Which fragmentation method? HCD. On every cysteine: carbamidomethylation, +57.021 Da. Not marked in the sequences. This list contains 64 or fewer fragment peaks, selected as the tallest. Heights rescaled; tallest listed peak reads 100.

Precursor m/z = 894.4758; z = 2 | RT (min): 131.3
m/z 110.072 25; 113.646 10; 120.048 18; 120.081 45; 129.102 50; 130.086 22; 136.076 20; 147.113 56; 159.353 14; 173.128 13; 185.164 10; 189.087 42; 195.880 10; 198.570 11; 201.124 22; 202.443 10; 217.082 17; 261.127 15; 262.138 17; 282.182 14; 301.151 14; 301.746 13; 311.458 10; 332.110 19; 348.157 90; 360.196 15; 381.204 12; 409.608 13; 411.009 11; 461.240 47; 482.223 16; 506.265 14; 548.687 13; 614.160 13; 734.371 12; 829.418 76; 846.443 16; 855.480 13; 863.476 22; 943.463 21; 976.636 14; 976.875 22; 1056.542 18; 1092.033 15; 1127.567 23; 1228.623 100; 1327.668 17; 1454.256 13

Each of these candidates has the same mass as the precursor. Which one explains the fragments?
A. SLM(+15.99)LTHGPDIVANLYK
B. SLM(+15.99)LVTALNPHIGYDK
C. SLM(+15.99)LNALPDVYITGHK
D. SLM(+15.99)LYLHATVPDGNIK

B, which is SLM(+15.99)LVTALNPHIGYDK.

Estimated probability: 0.99
Assignments: 110.072 [Imm-H], 129.102 [y1-H2O], 130.086 [y1-NH3], 136.076 [Imm-Y], 147.113 [y1], 173.128 [a2], 201.124 [b2], 261.127 [int(LM(+15.99))], 262.138 [y2], 348.157 [b3], 360.196 [int(M(+15.99)LV)], 461.240 [b4], 482.223 [y4], 829.418 [y7], 943.463 [y8], 1056.542 [y9], 1127.567 [y10], 1228.623 [y11]